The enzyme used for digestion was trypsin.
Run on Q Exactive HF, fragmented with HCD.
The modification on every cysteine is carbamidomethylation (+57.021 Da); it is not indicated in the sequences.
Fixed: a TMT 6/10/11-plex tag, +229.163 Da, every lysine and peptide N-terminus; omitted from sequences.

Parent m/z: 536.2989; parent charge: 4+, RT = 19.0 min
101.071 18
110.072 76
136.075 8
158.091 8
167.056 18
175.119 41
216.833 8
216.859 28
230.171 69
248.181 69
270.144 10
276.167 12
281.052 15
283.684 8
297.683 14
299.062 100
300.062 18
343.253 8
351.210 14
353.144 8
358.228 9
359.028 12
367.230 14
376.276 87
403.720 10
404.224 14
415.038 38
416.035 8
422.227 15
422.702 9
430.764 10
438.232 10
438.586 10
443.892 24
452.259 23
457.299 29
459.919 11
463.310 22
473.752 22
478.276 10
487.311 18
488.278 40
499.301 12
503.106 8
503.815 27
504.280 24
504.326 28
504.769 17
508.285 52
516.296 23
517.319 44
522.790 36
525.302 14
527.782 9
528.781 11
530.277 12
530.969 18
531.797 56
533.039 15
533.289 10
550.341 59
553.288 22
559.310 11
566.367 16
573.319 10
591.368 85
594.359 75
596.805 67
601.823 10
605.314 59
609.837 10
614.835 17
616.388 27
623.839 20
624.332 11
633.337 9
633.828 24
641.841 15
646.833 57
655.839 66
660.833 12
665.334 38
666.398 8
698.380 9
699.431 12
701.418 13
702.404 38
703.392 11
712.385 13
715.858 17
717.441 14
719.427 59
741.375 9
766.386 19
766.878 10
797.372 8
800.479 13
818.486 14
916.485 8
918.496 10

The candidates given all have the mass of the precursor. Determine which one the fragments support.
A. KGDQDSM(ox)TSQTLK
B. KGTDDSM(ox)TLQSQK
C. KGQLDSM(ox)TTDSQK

B

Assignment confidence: confident, 99%
What each peak is: 101.071 [immonium Q]; 230.171 [tag ion]; 351.210 [y4-H2O++]; 376.276 [y1]; 430.764 [b4++]; 487.311 [y2-NH3]; 488.278 [b5++]; 522.790 [b6-H2O++]; 531.797 [b6++]; 591.368 [y3]; 596.805 [b7-NH3++]; 605.314 [b7++]; 646.833 [b8-H2O++]; 655.839 [b8++]; 701.418 [y4-H2O]; 702.404 [y4-NH3]; 712.385 [b9++]; 719.427 [y4]